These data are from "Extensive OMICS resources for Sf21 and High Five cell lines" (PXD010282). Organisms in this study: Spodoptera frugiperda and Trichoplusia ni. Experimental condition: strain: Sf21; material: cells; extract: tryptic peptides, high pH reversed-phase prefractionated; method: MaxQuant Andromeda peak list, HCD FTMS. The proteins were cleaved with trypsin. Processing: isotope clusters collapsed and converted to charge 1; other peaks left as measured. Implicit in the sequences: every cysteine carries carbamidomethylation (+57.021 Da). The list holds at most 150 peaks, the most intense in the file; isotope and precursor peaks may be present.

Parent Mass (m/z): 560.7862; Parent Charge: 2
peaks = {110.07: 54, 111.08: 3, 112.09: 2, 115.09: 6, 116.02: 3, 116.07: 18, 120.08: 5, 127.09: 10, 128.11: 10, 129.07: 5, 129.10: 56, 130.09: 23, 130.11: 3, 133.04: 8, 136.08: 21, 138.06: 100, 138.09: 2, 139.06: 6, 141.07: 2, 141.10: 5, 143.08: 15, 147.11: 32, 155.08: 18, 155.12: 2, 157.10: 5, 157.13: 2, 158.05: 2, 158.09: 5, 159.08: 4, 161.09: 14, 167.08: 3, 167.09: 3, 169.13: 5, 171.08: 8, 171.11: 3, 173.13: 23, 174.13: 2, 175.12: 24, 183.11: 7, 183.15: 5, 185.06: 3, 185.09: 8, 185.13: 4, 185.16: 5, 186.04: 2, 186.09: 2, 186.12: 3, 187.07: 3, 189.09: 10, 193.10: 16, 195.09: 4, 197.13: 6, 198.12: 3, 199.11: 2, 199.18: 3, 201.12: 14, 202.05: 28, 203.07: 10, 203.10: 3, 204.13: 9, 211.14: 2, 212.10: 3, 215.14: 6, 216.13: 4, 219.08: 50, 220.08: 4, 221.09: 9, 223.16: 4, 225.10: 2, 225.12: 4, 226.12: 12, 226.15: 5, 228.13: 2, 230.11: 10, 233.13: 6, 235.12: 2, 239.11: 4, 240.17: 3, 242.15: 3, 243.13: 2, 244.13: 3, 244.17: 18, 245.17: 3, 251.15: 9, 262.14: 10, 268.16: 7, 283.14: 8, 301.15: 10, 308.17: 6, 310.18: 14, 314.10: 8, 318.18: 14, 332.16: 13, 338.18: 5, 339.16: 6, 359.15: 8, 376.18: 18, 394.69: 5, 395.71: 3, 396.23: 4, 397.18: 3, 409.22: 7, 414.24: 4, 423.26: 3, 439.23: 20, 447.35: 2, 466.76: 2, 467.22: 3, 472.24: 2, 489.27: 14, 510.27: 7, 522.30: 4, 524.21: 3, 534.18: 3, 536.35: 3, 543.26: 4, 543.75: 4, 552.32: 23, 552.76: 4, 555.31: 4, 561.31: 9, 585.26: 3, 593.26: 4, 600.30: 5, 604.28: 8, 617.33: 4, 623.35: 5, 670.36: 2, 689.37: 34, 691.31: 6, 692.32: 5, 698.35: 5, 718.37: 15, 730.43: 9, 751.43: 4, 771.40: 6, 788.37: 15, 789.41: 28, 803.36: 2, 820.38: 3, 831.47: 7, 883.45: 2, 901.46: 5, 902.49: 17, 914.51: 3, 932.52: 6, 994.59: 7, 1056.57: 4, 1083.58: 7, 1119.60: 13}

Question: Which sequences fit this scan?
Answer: AM[+15.9949]LATQLNDK 0.99

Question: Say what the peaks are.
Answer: 147.11: y1; 262.14: y2; 376.18: y3; 489.27: y4; 617.33: y5; 718.37: y6; 789.41: y7; 902.49: y8; 219.08: b2; 332.16: b3; 129.10: y1-H2O; 130.09: y1-NH3; 244.13: y2-H2O; 359.15: y3-NH3; 472.24: y4-NH3; 600.30: y5-NH3; 771.40: y7-H2O; 155.08: b2-CH4SO; 268.16: b3-CH4SO; 283.14: int ATQ-H2O; 301.15: int ATQ; 414.24: int LATQ; 130.11: y1-H2O isotope; 220.08: b2 isotope

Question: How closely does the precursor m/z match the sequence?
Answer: Using the theoretical m/z of 560.7870, one obtains an error of -1.4 ppm.

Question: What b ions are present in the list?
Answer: b2 and b3.

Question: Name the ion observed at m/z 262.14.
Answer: The annotation at m/z 262.14 is y2, which stands for the last 2 residues (DK), charge 1+.